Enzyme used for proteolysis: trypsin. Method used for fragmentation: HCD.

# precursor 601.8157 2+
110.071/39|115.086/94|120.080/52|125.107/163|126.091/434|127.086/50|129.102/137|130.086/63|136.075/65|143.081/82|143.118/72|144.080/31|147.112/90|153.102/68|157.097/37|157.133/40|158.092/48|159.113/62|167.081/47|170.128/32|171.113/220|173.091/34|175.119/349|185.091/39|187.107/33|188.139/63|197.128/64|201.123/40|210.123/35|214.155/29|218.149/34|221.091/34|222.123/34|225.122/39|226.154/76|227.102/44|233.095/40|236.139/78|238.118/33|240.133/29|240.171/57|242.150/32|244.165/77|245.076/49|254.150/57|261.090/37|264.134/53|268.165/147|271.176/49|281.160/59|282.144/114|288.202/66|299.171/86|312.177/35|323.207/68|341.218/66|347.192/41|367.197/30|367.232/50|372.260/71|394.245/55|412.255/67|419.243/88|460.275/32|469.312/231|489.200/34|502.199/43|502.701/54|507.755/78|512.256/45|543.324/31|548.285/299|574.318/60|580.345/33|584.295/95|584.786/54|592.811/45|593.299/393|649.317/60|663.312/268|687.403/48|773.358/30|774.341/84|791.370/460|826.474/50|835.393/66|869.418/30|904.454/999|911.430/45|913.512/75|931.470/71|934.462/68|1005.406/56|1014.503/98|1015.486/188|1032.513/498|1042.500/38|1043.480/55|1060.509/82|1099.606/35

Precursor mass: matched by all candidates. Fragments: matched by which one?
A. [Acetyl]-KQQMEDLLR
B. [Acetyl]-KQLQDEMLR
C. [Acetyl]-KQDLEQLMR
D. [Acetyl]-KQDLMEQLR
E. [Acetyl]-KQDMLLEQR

Candidate B: [Acetyl]-KQLQDEMLR.

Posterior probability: 99%
Marked peaks:
a1 143.118
y1-NH3 158.092
b1 171.113
y1 175.119
int. QL-CO 214.155
int. EM-CO 233.095
int. QL 242.150
int. DE 245.076
int. EM 261.090
a2 271.176
b2-H2O 281.160
b2-NH3 282.144
y2 288.202
b2 299.171
b3-H2O 394.245
b3 412.255
y3 419.243
int. DEML 489.200
y8-H2O++ 507.755
y4 548.285
prec-H2O++ 592.811
prec-NH3++ 593.299
y5 663.312
y6-H2O 773.358
y6-NH3 774.341
y6 791.370
y7 904.454
y8-H2O 1014.503
y8-NH3 1015.486
y8 1032.513